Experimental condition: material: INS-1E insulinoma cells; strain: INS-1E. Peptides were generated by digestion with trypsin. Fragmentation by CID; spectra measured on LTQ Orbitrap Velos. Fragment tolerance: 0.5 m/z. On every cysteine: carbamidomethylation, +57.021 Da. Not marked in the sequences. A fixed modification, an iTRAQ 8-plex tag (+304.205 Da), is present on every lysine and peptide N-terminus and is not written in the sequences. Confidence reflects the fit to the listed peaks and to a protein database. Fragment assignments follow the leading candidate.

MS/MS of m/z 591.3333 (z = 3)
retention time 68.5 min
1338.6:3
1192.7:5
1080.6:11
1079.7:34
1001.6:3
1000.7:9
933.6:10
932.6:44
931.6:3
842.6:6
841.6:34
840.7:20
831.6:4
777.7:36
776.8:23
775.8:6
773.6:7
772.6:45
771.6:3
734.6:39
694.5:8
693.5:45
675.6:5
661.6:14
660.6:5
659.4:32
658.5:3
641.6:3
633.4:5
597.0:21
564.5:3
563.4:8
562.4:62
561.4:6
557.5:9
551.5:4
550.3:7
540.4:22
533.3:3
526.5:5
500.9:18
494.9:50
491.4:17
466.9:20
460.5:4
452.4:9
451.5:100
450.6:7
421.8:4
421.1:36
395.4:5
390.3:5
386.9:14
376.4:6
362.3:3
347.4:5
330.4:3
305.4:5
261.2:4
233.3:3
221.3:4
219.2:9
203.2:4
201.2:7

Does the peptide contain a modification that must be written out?
No modification to report.

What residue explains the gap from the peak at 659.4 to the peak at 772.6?
The gap amounts to 113.2; the matching residue is leucine or isoleucine (L/I) at residue mass 113.1.

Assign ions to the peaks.
| m/z | ion |
|---|---|
| 451.5 | y1 +K |
| 693.5 | y3 +LE |
| 347.4 | y3++ |
| 840.7 | y4 +F |
| 421.1 | y4++ |
| 1000.7 | y5 +C |
| 500.9 | y5++ |
| 557.5 | y6++ +L |
| 641.6 | y8++ +PA |
| 376.4 | b1 +A |
| 491.4 | b2 +D |
| 659.4 | b4 +PA |
| 772.6 | b5 +L |
| 386.9 | b5++ |
| 932.6 | b6 +C |
| 466.9 | b6++ |
| 1079.7 | b7 +F |
| 540.4 | b7++ |
| 1192.7 | b8 +L |
| 597.0 | b8++ |
| 661.6 | b9++ +E |
| 562.4 | y2-H2O |
| 675.6 | y3-H2O |
| 452.4 | y1 isotope |
| 660.6 | b4 isotope |
| 694.5 | y3 isotope |
| 773.6 | b5 isotope |
| 933.6 | b6 isotope |
| 1001.6 | y5 isotope |
| 1080.6 | b7 isotope |

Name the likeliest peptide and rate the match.
ADPALCFLEK (high, 99%)

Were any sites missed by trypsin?
No, none.

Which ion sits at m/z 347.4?
The ion at m/z 347.4 is y3++, corresponding to the last 3 residues (LEK), charge 2+.